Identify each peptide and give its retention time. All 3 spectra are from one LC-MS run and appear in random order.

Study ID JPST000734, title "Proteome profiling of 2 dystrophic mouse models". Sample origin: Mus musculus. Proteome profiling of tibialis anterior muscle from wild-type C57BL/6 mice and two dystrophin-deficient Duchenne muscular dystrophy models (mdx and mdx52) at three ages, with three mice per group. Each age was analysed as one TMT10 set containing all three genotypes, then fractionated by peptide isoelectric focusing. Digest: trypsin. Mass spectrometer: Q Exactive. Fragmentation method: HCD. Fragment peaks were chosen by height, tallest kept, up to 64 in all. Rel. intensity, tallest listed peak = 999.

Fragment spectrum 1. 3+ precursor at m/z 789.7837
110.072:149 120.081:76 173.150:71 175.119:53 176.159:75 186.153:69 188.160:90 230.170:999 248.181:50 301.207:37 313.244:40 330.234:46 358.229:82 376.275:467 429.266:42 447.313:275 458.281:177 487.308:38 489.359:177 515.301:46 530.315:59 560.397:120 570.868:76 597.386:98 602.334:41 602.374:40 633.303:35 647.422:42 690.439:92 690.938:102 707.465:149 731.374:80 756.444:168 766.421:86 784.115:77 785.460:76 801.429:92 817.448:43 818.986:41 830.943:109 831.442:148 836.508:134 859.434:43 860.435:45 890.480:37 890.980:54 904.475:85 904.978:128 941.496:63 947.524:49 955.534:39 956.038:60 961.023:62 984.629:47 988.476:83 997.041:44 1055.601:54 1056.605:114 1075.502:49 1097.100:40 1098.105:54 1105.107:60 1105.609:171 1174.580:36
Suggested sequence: (+229.16)-K(+100.02)GSEQESVK(+229.16)EFLAK(+229.16) 0.90
Ions assigned:
120.081  Imm-F
230.170  whole tag
376.275  y1
447.313  y2
458.281  b1
487.308  a2
515.301  b2
560.397  y3
597.386  y6^2
602.334  b3
690.439  y8^2
690.938  y8^2 iso1
707.465  y4
731.374  b4
766.421  b9^2
784.115  parent-17^3
818.986  y10^2
830.943  b10^2
831.442  a5
836.508  y5
859.434  b5
860.435  b5 iso1
904.475  b11^2
904.978  b11^2 iso1
955.534  y13^2
956.038  y13^2 iso1
961.023  b12^2
988.476  b6
1075.502  b7
1174.580  b8
tR = 46.1 min

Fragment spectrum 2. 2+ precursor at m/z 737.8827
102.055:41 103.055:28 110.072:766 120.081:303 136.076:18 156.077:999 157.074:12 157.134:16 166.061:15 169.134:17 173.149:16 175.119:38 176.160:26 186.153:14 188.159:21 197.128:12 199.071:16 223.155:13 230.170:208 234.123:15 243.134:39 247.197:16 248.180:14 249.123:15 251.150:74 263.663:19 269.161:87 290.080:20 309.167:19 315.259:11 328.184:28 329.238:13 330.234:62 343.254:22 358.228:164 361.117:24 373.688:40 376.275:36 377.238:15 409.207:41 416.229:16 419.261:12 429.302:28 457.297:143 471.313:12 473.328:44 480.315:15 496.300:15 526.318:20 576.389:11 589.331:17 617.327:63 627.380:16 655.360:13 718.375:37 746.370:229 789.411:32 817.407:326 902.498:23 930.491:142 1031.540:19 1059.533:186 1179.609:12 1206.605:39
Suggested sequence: (+229.16)-QVC(+57.02)EALEFLH 0.99
Ions assigned:
102.055  Imm-E
110.072  Imm-H
120.081  Imm-F
156.077  y1
230.170  whole tag
243.134  LE internal
251.150  y2-18
269.161  y2
290.080  C(+57.02)E internal
330.234  a1
358.228  b1
361.117  C(+57.02)EA internal
416.229  y3
429.302  a2
457.297  b2
589.331  a3
617.327  b3
718.375  a4
746.370  b4
789.411  a5
817.407  b5
902.498  a6
930.491  b6
1031.540  a7
1059.533  b7
1206.605  b8
tR = 53.0 min

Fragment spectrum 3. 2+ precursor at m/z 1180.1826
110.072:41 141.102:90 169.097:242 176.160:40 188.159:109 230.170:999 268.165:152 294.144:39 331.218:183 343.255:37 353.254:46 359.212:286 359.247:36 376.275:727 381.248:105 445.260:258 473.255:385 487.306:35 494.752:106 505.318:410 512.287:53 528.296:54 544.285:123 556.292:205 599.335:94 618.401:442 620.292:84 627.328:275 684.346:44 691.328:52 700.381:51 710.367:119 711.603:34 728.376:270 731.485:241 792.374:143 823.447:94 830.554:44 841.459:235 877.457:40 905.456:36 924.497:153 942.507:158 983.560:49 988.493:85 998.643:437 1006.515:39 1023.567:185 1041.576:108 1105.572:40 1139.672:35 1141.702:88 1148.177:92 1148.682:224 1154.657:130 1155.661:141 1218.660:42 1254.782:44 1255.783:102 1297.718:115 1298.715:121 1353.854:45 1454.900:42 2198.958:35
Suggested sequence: (+229.16)-ENM(+15.99)ATLTVLE(+14.02)PAVIIEK(+229.16) 0.90
Ions assigned:
141.102  PA-28 internal
169.097  PA internal
230.170  whole tag
268.165  PAV internal
331.218  a1
359.212  b1
359.247  y1-17
376.275  y1
381.248  PAVI internal
445.260  a2
473.255  b2
487.306  y2-18
505.318  y2
556.292  b3-64
618.401  y3
620.292  b3
627.328  b4-64
691.328  b4
728.376  b5-64
731.485  y4
792.374  b5
830.554  y5
841.459  b6-64
905.456  b6
942.507  b7-64
988.493  b7-18
998.643  y7
1006.515  b7
1041.576  b8-64
1105.572  b8
1141.702  y8
1148.177  parent-64^2
1148.682  parent-64^2 iso1
1154.657  b9-64
1155.661  b9-64 iso1
1218.660  b9
1254.782  y9
1297.718  b10-64
1298.715  b10-64 iso1
1353.854  y10
1454.900  y11
tR = 58.3 min